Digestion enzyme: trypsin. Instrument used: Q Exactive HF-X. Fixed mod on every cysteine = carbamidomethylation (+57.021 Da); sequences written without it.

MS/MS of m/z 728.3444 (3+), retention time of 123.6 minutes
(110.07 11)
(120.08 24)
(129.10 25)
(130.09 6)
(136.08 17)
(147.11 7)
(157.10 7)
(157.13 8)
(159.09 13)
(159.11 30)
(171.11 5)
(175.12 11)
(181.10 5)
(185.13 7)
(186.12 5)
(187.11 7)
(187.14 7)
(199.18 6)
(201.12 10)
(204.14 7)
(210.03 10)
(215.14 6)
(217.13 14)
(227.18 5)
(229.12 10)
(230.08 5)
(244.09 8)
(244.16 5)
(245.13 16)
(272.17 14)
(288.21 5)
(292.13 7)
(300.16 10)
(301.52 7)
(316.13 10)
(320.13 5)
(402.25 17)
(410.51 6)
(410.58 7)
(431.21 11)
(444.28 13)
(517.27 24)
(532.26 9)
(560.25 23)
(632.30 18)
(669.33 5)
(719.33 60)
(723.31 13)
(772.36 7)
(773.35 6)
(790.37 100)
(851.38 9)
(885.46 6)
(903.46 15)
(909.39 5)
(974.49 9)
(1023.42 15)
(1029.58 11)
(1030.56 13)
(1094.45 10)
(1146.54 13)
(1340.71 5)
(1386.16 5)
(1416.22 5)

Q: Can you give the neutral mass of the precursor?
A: The calculation (m/z − 1.00728) × 3 returns 2182.011 Da.

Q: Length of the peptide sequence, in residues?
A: 19 residues long.

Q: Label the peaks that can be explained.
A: 120.08 immonium F, 136.08 immonium Y, 157.13 AI-CO internal, 159.09 immonium W, 159.11 a2, 175.12 y1, 185.13 AI internal, 187.11 b2, 217.13 PF-CO internal, 230.08 DN internal, 244.09 GDA internal, 245.13 PF internal, 288.21 y2, 292.13 YQ internal, 300.16 DAI internal, 316.13 WE internal, 402.25 y3, 431.21 PFW internal, 517.27 y4, 560.25 PFWE internal, 632.30 y5, 719.33 y6, 723.31 PFWEY internal, 772.36 y7-H2O, 773.35 y7-NH3, 790.37 y7, 851.38 PFWEYQ internal, 903.46 y8, 974.49 y9, 1146.54 y11

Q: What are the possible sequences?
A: SVPFWEYQGDAIASDDNIR (prob. 0.90)

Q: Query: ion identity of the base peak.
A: It is y7 at m/z 790.37: the last 7 residues (ASDDNIR), charge 1+.

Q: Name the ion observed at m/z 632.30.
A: m/z: 632.30 | Ion: y5 | Description: the last 5 residues (DDNIR), charge 1+

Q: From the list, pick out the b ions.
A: b2.

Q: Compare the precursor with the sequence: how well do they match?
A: Against the calculated m/z of 728.3395, the error is +6.7 ppm.